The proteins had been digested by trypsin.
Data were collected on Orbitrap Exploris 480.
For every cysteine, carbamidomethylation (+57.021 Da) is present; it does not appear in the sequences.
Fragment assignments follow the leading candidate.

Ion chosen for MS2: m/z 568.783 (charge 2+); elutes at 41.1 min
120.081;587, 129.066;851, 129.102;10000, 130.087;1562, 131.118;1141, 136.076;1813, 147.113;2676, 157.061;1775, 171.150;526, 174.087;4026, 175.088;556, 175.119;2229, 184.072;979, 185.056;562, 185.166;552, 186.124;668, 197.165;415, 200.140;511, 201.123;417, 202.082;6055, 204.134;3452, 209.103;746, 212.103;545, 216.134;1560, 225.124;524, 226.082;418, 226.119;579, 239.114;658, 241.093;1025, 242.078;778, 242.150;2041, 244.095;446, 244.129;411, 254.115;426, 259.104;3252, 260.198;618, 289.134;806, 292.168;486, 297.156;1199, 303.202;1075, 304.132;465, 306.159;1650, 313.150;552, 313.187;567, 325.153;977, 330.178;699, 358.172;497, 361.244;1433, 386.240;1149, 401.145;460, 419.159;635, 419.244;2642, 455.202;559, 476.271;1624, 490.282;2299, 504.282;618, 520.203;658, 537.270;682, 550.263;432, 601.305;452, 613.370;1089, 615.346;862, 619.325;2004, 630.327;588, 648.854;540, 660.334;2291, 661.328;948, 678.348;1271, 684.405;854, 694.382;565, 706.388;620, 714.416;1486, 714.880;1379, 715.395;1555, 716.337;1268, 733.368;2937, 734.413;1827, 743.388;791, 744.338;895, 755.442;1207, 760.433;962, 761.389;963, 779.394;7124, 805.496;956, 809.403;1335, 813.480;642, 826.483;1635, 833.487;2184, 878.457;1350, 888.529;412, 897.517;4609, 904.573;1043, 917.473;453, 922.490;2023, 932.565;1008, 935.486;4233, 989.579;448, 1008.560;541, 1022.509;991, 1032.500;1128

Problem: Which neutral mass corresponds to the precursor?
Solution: 1135.551 Da; that is (m/z − 1.00728) times 2.

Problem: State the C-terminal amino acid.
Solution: Lysine, symbol K.

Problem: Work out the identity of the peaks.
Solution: y1 +K (147.113) | y2 +L (260.198) | y3 +T (361.244) | y4 +D (476.271) | y5 +W[Oxidation] (678.348) | y6 +T (779.394) | y7 +V (878.457) | y8 +G (935.486) | y9 +S (1022.509) | b2 +NS (202.082) | b3 +G (259.104) | b4 +V (358.172) | y1-H2O (129.102) | y1-NH3 (130.087) | y5-H2O (660.334) | y6-H2O (761.389) | y8-H2O (917.473) | b2-H2O (184.072) | b2-NH3 (185.056) | b3-H2O (241.093) | b3-NH3 (242.078) | a2 (174.087) | a4 (330.178) | int. SGV-H2O (226.119) | int. SGV (244.129) | int. TW[Oxidation]D-H2O (401.145) | int. TW[Oxidation]D (419.159) | int. TW[Oxidation]DT (520.203)

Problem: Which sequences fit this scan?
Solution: NSGVTW[Oxidation]DTLK
Certainty: 0.90